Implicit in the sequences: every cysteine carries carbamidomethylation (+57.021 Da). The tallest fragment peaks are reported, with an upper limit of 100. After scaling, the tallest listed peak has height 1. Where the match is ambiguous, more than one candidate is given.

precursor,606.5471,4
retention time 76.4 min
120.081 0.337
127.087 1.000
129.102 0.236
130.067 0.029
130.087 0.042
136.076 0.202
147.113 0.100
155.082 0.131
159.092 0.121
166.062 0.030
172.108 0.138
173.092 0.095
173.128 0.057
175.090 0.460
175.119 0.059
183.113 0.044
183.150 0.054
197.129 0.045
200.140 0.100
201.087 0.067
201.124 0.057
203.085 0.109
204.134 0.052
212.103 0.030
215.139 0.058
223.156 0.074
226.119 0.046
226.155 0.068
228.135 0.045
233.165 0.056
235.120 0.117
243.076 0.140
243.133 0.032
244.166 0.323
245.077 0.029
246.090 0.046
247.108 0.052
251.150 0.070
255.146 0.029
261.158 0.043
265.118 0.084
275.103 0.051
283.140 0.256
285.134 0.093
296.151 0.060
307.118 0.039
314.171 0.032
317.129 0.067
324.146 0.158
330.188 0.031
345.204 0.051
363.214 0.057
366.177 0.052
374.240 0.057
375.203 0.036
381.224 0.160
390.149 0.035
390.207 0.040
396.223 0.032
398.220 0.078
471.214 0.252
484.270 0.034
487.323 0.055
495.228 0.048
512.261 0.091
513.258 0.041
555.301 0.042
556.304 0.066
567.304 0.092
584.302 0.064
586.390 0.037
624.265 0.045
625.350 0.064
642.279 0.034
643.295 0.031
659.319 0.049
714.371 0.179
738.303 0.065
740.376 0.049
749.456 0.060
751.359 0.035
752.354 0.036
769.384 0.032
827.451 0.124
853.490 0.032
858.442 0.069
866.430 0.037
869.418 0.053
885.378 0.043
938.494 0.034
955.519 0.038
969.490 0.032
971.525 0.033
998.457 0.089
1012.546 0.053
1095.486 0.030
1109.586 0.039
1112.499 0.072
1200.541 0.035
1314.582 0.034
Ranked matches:
- AMNLFHIDEENPGQIFWHPK | 0.99
Modifications: none
Theoretical neutral mass: 2422.1528 Da
Mass error: +2.7 ppm
Cleavages seen: 12 of 19
Protein: Threonine--tRNA ligase (thrS, Q73NR2)
Protein's organism: Treponema denticola
Measured neutral mass: 2422.159 Da
Order taken from the database: A1-M2, L4-E10
Marked peaks: 147.11 [y1]; 244.17 [y2]; 381.22 [y3]; 567.30 [y4]; 714.37 [y5]; 827.45 [y6]; 955.52 [y7]; 1012.55 [y8]; 1109.59 [y9]; 555.30 [y9^2]; 203.09 [b2]; 317.13 [b3]; 1200.54 [b10]; 1314.58 [b11]; 129.10 [y1-H2O]; 130.09 [y1-NH3]; 226.16 [y2-H2O]; 363.21 [y3-H2O]; 938.49 [y7-NH3]; 175.09 [a2]; 283.14 [int. PGQ]; 366.18 [int. HID]; 375.20 [int. NLF]; 396.22 [int. PGQI]; 398.22 [int. LFH]; 471.21 [int. FWH]; 512.26 [int. NLFH]; 584.30 [int. IFWH]; 120.08 [imm. F]; 159.09 [imm. W]
Probably mixed in: AELEALIKEDPLVTGVELHIAKPGDNTR, charge 5, m/z 606.53; its peaks: 175.12 [y1]; 201.09 [b2]; 314.17 [b3]; 390.21 [y3]; 858.44 [y8]; 971.53 [y9]

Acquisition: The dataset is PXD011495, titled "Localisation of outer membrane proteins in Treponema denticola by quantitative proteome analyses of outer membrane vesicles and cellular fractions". organism=Treponema denticola ATCC 35405. Conditions of this sample: strain: ATCC 35405. Proteolytic enzyme: trypsin. The peptide ions were fragmented by HCD; the mass spectrometer was Q Exactive.